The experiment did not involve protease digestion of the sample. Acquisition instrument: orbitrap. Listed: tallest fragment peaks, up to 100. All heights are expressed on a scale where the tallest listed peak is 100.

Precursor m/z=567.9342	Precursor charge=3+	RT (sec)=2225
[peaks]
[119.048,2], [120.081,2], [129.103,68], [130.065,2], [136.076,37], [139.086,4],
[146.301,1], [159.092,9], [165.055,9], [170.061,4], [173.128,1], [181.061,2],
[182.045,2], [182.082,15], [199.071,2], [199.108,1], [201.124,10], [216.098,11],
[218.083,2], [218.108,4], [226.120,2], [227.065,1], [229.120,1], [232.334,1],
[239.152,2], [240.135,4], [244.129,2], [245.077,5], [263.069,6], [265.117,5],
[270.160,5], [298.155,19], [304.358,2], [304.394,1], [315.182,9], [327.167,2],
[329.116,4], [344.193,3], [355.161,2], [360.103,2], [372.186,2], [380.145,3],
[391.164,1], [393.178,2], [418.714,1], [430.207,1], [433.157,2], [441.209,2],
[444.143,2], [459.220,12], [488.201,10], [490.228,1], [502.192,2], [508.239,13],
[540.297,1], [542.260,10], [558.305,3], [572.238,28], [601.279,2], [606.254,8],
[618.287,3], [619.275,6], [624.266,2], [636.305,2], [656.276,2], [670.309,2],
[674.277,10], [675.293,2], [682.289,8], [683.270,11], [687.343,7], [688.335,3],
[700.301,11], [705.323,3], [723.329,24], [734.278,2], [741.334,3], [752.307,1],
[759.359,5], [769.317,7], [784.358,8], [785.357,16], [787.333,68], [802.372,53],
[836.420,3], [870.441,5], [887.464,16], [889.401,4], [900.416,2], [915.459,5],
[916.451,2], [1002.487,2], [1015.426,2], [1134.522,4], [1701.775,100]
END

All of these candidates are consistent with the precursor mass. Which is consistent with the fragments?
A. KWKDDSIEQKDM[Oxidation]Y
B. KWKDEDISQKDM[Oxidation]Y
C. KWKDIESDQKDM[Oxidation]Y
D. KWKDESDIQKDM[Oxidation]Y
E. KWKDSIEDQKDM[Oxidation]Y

Candidate B, KWKDEDISQKDM[Oxidation]Y. Totals of matched b and y ions: 10 for A, 14 for B, 11 for C, 12 for D and 11 for E.

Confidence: secure
Ion assignments: y1 = 182.08, y2 = 329.12, y3 = 444.14, y4 = 572.24, y5 = 700.30, y6 = 787.33, y7 = 900.42, y8 = 1015.43, b2 = 315.18, b4 = 558.31, b5 = 687.34, b6 = 802.37, b7 = 915.46, b8 = 1002.49, y2-CH4SO = 265.12, y3-CH4SO = 380.15, y4-CH4SO = 508.24, y5-H2O = 682.29, y5-NH3 = 683.27, y6-CH4SO = 723.33, y6-H2O = 769.32, y7-CH4SO = 836.42, b2-NH3 = 298.16, b4-H2O = 540.30, b5-NH3 = 670.31, b6-H2O = 784.36, b6-NH3 = 785.36, b6-NH3++ = 393.18, a7 = 887.46, precursor = 1701.78, int(IS-CO) = 173.13, int(IS) = 201.12, int(SQ) = 216.10, int(DE-H2O) = 227.07, int(DI) = 229.12, int(KD) = 244.13, int(DE) = 245.08, int(DM[Oxidation]) = 263.07, int(SQK) = 344.19, int(DED) = 360.10, int(QKD) = 372.19, int(KDM[Oxidation]) = 391.16, int(WKD) = 430.21, int(SQKD) = 459.22, int(KDED) = 488.20, Y immonium = 136.08, W immonium = 159.09